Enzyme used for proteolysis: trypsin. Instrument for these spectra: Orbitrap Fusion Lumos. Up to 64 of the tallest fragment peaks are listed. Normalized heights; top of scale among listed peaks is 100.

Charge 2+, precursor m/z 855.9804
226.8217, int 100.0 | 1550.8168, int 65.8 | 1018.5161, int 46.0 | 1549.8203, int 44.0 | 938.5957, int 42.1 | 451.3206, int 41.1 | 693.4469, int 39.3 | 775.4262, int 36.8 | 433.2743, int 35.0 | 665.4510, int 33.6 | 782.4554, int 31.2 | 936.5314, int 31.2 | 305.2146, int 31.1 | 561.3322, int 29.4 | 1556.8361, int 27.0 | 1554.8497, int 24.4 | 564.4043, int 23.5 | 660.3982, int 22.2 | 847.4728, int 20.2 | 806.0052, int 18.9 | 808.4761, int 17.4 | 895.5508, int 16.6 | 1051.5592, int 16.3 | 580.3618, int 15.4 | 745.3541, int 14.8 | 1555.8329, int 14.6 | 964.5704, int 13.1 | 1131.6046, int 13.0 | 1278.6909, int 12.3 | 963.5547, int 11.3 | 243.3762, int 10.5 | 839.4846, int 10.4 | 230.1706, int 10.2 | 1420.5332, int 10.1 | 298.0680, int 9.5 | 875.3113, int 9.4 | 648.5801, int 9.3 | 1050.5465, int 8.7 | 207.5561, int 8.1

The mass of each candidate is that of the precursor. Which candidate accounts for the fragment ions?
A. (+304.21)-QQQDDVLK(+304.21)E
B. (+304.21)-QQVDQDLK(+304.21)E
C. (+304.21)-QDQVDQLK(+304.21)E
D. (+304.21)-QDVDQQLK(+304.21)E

Select B ((+304.21)-QQVDQDLK(+304.21)E). Count of matched b and y ions: 8 for A, 13 for B, 9 for C and 7 for D.

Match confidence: confident
Fragment assignments:
intact tag	305.2146
b1	433.2743
b2	561.3322
y2	580.3618
b3	660.3982
y3	693.4469
b4	775.4262
b8²⁺	782.4554
y4	808.4761
prec-NH3²⁺	847.4728
y5	936.5314
b6	1018.5161
y6	1051.5592
b7	1131.6046
y8	1278.6909